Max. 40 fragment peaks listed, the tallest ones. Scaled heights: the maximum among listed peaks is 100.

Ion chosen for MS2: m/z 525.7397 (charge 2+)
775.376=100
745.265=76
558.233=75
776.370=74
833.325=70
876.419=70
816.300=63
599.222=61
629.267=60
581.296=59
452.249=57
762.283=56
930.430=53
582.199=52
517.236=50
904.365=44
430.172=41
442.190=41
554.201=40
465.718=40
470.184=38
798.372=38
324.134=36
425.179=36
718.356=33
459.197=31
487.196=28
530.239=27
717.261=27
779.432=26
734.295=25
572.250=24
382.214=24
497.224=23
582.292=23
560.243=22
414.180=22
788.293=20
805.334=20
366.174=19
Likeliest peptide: C(+71.04)TGHEYAAK
P(correct): 99%
PTMs: propionamide on C1
Formula: C44H67N13O15S
Mass error: +4.6 ppm
Explained intensity: 45%
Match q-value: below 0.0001
From protein: Calcium/calmodulin-dependent protein kinase type II subunit beta (CAMK2B, Q13554)
Residues: 35-43
Taxon: Homo sapiens
Ions assigned:
int(TGHE) 425.179
int(HEY) 430.172
a4 442.190
y4 452.249
b4 470.184
int(GHEY) 487.196
y5 581.296
b5 599.222
y6 718.356
a6 734.295
b6 762.283
y7 775.376
a7 805.334
b7 833.325
y8 876.419
b8 904.365

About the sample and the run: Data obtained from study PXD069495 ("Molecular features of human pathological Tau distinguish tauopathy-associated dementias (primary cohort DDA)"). Species: Homo sapiens. Enzymatic digestion was performed using trypsin. Instrument of acquisition: timsTOF Pro.